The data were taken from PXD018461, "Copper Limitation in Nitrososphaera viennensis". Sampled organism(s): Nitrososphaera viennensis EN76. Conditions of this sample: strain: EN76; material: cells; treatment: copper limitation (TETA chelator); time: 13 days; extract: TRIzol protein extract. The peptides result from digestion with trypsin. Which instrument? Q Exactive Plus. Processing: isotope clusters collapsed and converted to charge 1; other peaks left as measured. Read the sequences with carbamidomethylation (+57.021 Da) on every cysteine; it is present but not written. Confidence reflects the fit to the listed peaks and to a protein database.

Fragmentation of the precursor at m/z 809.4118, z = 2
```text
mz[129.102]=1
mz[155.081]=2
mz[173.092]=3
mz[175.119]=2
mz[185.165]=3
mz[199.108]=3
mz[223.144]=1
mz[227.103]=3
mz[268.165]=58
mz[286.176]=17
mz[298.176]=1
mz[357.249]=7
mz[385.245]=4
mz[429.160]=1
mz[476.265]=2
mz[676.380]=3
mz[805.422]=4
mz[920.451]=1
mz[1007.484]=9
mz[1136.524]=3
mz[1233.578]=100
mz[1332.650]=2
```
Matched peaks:
175.119 y1
476.265 y4
676.380 y6
805.422 y7
920.451 y8
1007.484 y9
1136.524 y10
1233.578 y11
1332.650 y12
173.092 b2
286.176 b3
385.245 b4
155.081 b2-H2O
268.165 b3-H2O
357.249 a4
199.108 internal PE-CO
227.103 internal PE
429.160 internal PESD
Best candidate: ATLVPESDESLGMLR
How sure: firm, 99%
Other contenders: -
Theoretical neutral mass: 1616.8080 Da | Cleavages seen: 10 of 14 | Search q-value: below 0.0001 | Organism: Nitrososphaera viennensis | Order taken from the database: A1-T2, S10-L11, G12-L14